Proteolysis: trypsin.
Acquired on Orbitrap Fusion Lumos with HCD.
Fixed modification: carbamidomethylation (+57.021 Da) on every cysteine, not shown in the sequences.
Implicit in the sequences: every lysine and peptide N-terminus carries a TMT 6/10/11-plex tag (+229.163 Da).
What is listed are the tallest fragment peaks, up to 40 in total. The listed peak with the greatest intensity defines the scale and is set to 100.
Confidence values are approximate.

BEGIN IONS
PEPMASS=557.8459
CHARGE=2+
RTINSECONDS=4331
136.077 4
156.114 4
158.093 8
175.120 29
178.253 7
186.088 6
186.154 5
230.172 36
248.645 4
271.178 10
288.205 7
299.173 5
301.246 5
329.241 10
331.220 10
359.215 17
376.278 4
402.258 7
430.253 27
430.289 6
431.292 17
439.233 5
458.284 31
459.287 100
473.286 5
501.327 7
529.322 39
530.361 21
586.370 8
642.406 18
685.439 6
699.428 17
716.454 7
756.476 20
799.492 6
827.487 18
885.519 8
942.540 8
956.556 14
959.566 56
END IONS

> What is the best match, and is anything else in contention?
EAVIGQLR - 0.99

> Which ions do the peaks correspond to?
175.120 -> y1, 288.205 -> y2, 473.286 -> y4, 586.370 -> y5, 685.439 -> y6, 756.476 -> y7, 359.215 -> b1, 430.253 -> b2, 529.322 -> b3, 642.406 -> b4, 699.428 -> b5, 827.487 -> b6, 158.093 -> y1-NH3, 271.178 -> y2-NH3, 331.220 -> a1, 402.258 -> a2, 501.327 -> a3, 799.492 -> a6, 186.088 -> GQ internal, 299.173 -> IGQ internal, 230.172 -> whole tag

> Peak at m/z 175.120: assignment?
At m/z 175.120: y1, corresponding to the last residue (R), charge 1+.

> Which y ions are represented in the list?
y1, y2, y4, y5, y6 and y7.

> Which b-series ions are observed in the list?
b1, b2, b3, b4, b5 and b6.